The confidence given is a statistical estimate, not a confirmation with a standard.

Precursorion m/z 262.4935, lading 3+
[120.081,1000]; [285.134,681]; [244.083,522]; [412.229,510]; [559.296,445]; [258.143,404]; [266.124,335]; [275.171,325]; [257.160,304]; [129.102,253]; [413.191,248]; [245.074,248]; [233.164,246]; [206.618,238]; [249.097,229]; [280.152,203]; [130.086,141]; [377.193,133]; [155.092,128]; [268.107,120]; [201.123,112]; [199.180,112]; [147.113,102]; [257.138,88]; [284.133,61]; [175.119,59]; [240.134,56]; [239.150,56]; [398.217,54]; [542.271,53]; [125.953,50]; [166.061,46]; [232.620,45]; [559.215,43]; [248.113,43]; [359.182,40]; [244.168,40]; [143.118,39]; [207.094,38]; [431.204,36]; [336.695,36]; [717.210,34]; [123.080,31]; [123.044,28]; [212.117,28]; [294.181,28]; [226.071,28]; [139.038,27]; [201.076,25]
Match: ILHAGFK, probability 45%; LLHAGFK, probability 45%
The I/L forms fit the peaks equally well.
Precursor neutral mass: 784.459 Da
Fragment annotation (top candidate):
[120.081,1000] (immonium F); [285.134,681] (?); [244.083,522] (?); [412.229,510] (?); [559.296,445] (y5); [258.143,404] (?); [266.124,335] (int(HAG)); [275.171,325] (?); [257.160,304] (?); [129.102,253] (y1-H2O); [413.191,248] (int(HAGF)); [245.074,248] (?); [233.164,246] (?); [206.618,238] (?); [249.097,229] (?); [280.152,203] (y5^2+); [130.086,141] (y1-NH3); [377.193,133] (?); [155.092,128] (?); [268.107,120] (?); [201.123,112] (?); [199.180,112] (a2); [147.113,102] (y1); [257.138,88] (?); [284.133,61] (?); [175.119,59] (?); [240.134,56] (?); [239.150,56] (?); [398.217,54] (?); [542.271,53] (y5-NH3); [125.953,50] (?); [166.061,46] (?); [232.620,45] (?); [559.215,43] (?); [248.113,43] (?); [359.182,40] (?); [244.168,40] (?); [143.118,39] (?); [207.094,38] (?); [431.204,36] (?); [336.695,36] (y6^2+); [717.210,34] (?); [123.080,31] (?); [123.044,28] (?); [212.117,28] (?); [294.181,28] (y2); [226.071,28] (?); [139.038,27] (?); [201.076,25] (?)

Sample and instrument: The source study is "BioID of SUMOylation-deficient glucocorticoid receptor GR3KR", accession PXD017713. The sample comes from Homo sapiens. Sample details: strain: Flp-In 293 T-REx; material: cells; genotype: BirA*-GR3KR SUMOylation-deficient glucocorticoid receptor (K277,293,703R), tetracycline-inducible; treatment: dexamethasone; time: 6 h; extract: Strep-Tactin biotin pull-down. Peptides were generated by digestion with trypsin. MS/MS on LTQ Orbitrap Elite, fragmentation by HCD.